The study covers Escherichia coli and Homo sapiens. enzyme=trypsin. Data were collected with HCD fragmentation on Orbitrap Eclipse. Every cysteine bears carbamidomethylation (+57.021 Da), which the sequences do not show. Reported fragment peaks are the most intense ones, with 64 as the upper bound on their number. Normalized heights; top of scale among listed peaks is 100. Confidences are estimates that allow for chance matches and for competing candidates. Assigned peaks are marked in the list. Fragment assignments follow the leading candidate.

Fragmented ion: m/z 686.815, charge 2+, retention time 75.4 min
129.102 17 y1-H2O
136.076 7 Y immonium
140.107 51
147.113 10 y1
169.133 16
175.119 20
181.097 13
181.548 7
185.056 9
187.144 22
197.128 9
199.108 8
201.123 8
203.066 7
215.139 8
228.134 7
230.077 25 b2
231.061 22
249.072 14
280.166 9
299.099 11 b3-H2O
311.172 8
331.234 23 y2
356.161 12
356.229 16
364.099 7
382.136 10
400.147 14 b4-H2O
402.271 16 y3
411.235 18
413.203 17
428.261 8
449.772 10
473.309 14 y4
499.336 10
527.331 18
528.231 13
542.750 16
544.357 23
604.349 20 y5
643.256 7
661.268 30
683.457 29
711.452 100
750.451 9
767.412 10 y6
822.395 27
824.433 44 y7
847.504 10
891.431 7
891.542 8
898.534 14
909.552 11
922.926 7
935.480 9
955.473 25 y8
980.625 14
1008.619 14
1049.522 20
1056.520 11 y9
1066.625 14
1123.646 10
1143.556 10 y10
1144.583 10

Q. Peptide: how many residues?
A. Residues: 12.

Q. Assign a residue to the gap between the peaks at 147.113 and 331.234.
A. Spacing 184.121 -> lysine (K) with propionylation, residue mass 184.121.

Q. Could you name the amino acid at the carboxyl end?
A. Lysine (K)

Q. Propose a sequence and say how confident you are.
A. {"DNSTMGYMAAK(prop)K": "highly likely"}